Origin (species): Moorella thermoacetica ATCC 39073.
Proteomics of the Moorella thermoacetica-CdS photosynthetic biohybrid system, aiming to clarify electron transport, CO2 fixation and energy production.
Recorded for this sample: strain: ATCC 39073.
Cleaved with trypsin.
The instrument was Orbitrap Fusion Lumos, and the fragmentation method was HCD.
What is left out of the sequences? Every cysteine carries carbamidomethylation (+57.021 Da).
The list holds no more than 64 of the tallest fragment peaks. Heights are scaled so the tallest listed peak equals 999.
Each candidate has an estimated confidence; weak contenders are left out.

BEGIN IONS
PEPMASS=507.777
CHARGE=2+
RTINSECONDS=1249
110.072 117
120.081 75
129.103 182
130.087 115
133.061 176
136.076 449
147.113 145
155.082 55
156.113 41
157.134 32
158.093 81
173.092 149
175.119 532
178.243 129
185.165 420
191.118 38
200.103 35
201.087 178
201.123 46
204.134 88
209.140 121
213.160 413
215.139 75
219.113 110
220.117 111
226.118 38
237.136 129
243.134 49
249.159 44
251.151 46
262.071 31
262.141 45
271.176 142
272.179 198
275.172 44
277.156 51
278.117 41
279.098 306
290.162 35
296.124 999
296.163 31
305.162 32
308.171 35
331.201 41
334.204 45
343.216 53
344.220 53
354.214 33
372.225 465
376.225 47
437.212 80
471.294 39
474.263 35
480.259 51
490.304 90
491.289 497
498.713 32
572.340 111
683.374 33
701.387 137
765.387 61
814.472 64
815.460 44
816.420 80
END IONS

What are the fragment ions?
147.113 = y1+ +K, 204.134 = y2+ +G, 275.172 = y3+ +A, 372.225 = y4+ +P, 471.294 = y5+ +V, 572.340 = y6+ +T, 701.387 = y7+ +E, 814.472 = y8+ +I, 201.087 = b2+ +AE, 129.103 = y1-H2O+, 130.087 = y1-NH3+, 354.214 = y4-H2O+, 683.374 = y7-H2O+, 296.163 = b3-H2O+, 173.092 = a2+

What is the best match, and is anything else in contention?
AEIETVPAGK
Reliability: 99%
Next best: n/a

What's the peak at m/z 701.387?
m/z 701.387 is assigned as y7+, that is, the last 7 residues (ETVPAGK), charge 1+.

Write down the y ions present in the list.
y1, y2, y3, y4, y5, y6, y7 and y8.

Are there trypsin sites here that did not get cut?
No.